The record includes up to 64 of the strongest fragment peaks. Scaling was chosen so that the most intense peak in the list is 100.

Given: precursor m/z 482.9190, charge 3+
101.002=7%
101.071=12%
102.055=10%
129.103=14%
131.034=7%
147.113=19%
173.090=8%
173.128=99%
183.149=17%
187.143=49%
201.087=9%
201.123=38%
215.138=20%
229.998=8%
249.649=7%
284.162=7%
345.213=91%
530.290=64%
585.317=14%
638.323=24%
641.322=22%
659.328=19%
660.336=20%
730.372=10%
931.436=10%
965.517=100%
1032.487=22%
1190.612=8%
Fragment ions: y1+ = 147.11 | y3+ = 345.21 | y5+ = 530.29 | y6+ = 659.33 | y7+ = 730.37 | y9+ = 931.44 | y10+ = 1032.49 | b2+ = 201.12 | y1-H2O+ = 129.10 | y6-H2O+ = 641.32 | b3-H2O+ = 284.16 | b6-H2O+ = 585.32 | a2+ = 173.13 | int AE-CO = 173.09 | int TI-CO = 187.14 | int AE = 201.09 | int TI = 215.14 | imm. Q = 101.07 | imm. E = 102.06
Proposed peptide: TVTITSNAEGQPTK
Confidence: 0.99
Chemical formula: C60H103N17O24 | Theoretical neutral mass: 1445.7362 Da | Error: -0.7 ppm | Matched intensity: 73% | Backbone bonds with an ion: 8 of 13 | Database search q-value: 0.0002 | Species: Flavobacterium johnsoniae

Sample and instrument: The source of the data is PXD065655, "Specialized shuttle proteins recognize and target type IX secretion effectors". Sample origin: Flavobacterium johnsoniae. Enzyme: trypsin. Source instrument: Q Exactive Plus. Charge deconvolution was applied to those fragments whose charge was readable.